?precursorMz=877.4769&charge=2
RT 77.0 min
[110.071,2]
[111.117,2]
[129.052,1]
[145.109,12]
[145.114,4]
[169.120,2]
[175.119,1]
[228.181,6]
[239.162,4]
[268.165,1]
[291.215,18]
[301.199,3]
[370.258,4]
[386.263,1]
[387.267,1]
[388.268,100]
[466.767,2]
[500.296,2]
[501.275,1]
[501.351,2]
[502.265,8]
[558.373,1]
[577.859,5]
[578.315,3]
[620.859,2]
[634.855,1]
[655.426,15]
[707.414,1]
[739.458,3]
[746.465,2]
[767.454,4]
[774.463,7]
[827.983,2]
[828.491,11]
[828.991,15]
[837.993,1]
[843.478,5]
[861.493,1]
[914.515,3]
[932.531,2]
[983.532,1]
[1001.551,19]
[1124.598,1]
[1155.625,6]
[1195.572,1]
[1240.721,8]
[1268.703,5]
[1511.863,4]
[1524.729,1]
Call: (+144.10)-LEDK(+144.10)SAS(+79.97)PGLPK(+144.10) (99%)
Modified residues: an iTRAQ 4-plex tag on the N-terminus, an iTRAQ 4-plex tag on K4, phosphorylation on S7 and an iTRAQ 4-plex tag on K12; Formula: C66[13C]9H129N17[15N]3O25P; Precursor error: +0.2 ppm; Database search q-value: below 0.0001; Measured neutral mass: 1752.939 Da; Order not shown by the fragments: L1-D3
Fragment annotation: 145.109 = whole tag | 268.165 = internal PGL | 291.215 = y1 | 370.258 = y2-H2O | 388.268 = y2 | 466.767 = b6++ | 501.275 = b7-H3PO4++ | 501.351 = y3 | 502.265 = b3 | 558.373 = y4 | 577.859 = y9-H3PO4++ | 578.315 = b9-H3PO4++ | 634.855 = b10-H3PO4++ | 655.426 = y5 | 746.465 = a4 | 774.463 = b4 | 828.491 = precursor-H3PO4++ | 828.991 = precursor-H3PO4++ iso1 | 843.478 = b5-H2O | 861.493 = b5 | 914.515 = b6-H2O | 932.531 = b6 | 1001.551 = b7-H3PO4 | 1155.625 = b9-H3PO4 | 1268.703 = b10-H3PO4

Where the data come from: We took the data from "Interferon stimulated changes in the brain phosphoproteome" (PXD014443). The sample originates from Mus musculus. Sample conditions: material: primary astrocytes; extract: singly phosphorylated peptides; fraction: 2. Proteolysis: trypsin. Instrument for these spectra: Q Exactive.